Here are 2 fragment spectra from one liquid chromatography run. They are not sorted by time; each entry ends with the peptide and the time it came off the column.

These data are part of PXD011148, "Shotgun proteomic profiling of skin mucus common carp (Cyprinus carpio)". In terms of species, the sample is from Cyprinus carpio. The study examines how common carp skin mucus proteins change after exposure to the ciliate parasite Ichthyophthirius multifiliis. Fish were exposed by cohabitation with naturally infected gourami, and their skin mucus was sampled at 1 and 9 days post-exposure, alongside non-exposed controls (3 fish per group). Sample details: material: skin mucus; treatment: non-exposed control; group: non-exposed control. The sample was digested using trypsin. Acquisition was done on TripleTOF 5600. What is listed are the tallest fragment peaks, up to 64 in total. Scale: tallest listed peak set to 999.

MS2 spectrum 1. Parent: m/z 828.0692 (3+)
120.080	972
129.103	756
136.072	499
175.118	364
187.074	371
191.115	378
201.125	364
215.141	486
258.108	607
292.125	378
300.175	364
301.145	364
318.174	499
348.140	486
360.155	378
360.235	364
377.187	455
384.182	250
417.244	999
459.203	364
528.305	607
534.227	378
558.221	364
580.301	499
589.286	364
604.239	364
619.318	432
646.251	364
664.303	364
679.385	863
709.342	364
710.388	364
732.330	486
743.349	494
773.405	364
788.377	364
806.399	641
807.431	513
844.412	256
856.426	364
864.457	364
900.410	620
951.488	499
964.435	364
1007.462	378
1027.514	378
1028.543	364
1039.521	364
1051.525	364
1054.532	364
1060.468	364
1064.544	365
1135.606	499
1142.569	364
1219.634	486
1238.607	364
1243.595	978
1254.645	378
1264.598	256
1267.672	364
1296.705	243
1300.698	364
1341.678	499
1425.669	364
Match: GEAFEMFSVIKSEGYQVYVNGK
Estimated probability: 99%
What each peak is:
- y4, 417.24
- y11, 1243.60
- F immonium, 120.08
- y6, 679.39
- y1-H2O, 129.10
- b3, 258.11
- y7, 807.43
- y3, 318.17
- y5, 580.30
- b5, 534.23
- y9, 1027.51
- b2, 187.07
- y3-NH3, 301.15
- y18(2+), 1039.52
Eluted at 81.9 min

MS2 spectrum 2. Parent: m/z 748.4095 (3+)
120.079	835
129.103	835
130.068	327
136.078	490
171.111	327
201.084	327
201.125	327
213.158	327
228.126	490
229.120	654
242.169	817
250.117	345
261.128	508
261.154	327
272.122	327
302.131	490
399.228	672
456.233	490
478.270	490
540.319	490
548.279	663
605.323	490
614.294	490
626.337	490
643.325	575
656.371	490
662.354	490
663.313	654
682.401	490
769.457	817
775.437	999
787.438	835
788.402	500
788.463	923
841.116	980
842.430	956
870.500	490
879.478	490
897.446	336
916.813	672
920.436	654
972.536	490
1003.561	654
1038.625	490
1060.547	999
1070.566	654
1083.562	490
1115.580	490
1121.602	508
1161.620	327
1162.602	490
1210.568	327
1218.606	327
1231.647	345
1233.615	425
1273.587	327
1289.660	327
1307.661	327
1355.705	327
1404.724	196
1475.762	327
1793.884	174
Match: GELKDLLTAELGDILGKSQDK
Estimated probability: 99%
What each peak is:
- y7, 775.44
- y10, 1060.55
- y1-H2O, 129.10
- b7, 769.46
- int(LGDI), 399.23
- y9, 1003.56
- b10, 1070.57
- y12-NH3(2+), 643.33
- y5, 605.32
- b6, 656.37
- y6, 662.35
- b8, 870.50
- y18(2+), 972.54
- b13, 1355.71
Eluted at 103.7 min